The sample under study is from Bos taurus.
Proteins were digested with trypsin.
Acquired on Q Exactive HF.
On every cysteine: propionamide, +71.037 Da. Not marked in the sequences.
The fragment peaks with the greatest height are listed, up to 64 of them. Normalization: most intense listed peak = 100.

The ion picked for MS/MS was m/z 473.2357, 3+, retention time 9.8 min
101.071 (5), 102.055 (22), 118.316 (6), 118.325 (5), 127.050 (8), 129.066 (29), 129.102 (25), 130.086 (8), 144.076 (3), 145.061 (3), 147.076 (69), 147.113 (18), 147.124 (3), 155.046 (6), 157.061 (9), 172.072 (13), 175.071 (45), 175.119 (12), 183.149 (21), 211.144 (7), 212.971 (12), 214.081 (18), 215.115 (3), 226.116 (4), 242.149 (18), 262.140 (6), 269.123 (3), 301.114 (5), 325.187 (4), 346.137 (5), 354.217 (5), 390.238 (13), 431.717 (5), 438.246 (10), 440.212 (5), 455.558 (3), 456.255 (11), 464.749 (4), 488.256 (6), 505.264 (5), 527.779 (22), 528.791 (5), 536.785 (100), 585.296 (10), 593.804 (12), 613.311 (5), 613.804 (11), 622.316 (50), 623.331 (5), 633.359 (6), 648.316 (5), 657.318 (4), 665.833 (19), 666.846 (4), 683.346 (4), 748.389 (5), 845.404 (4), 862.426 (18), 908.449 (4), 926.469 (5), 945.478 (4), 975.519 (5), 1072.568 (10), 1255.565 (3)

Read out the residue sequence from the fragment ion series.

The precursor ion (m/z 473.2357, charge 3+) has a neutral mass of 1416.685 Da.

With water plus a proton (19.018) as the starting point, the y ladder from the C-terminus reads:
y1 147.113: +128.095 = K
y2 262.140: +115.027 = D
y3 390.238: +128.098 = K
y4 505.264: +115.026 = D
y5 633.359: +128.095 = K
y6 748.389: +115.030 = D
y7 862.426: +114.037 = N
y8 975.519: +113.093 = L/I
y9 1072.568: +97.049 = P
Taking the last y ion from MH+ leaves 345.12 = a gap, not read here

We read the b series from the N-terminus, starting from a proton (1.007):
b 175.071: +174.064 = maybe C(+71.04), or S + S
b 346.137: +171.066 = possibly G + N (order not shown)

From these steps alone: <174.064><171.066>PLNDKDKDK. Any L could be I.

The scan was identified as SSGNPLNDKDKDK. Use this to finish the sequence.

174.064: SS, 174.064 by calculation
171.066: GN, 171.064 by calculation
The whole peptide comes to 1416.684 Da, against 1416.685 measured.

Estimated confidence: 99%
Peak labels:
y1: 147.113
y2: 262.140
y3: 390.238
y4: 505.264
y5: 633.359
y6: 748.389
y7: 862.426
y7^2: 431.717
y8: 975.519
y8^2: 488.256
y9: 1072.568
y9^2: 536.785
y10^2: 593.804
y11^2: 622.316
y12^2: 665.833
b2: 175.071
b4: 346.137
y1-H2O: 129.102
y1-NH3: 130.086
y7-NH3: 845.404
y9-H2O^2: 527.779
y10-NH3^2: 585.296
y11-H2O^2: 613.311
y11-NH3^2: 613.804
y12-NH3^2: 657.318
b2-H2O: 157.061
b3-H2O: 214.081
a2: 147.076
internal-SG-H2O: 127.050
internal-GN-CO: 144.076
internal-SG: 145.061
internal-GN: 172.072
internal-PL-CO: 183.149
internal-PL: 211.144
internal-GNP: 269.123
internal-NPL: 325.187
internal-PLND: 440.212